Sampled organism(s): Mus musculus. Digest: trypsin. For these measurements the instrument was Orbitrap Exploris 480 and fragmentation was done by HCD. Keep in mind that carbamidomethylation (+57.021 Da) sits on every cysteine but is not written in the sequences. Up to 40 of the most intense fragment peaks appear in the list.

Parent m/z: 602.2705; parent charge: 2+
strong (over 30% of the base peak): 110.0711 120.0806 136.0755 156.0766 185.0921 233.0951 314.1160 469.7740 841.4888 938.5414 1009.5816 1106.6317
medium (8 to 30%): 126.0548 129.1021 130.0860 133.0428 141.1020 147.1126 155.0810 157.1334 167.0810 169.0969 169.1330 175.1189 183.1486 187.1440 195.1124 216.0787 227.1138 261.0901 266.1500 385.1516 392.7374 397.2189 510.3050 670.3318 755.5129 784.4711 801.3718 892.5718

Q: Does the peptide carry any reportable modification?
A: No, nothing to report.

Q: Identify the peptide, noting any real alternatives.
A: EMAAMCLGLAH, 99%

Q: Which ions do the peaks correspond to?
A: 110.07 H immonium, 133.04 C(cam) immonium, 156.08 y1, 227.11 y2, 233.10 a2, 261.09 b2, 314.12 b3-H2O, 385.15 b4-H2O, 397.22 y4, 510.31 y5, 670.33 y6, 801.37 y7

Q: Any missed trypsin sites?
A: No missed sites.

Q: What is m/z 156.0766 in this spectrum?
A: The peak at m/z 156.0766 belongs to y1, i.e. the last residue (H), charge 1+.

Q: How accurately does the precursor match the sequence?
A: The error is +1.5 ppm, given a calculated m/z of 602.2696.

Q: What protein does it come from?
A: Nucleolar protein 58 (Nop58, Q6DFW4), residues 134 to 144.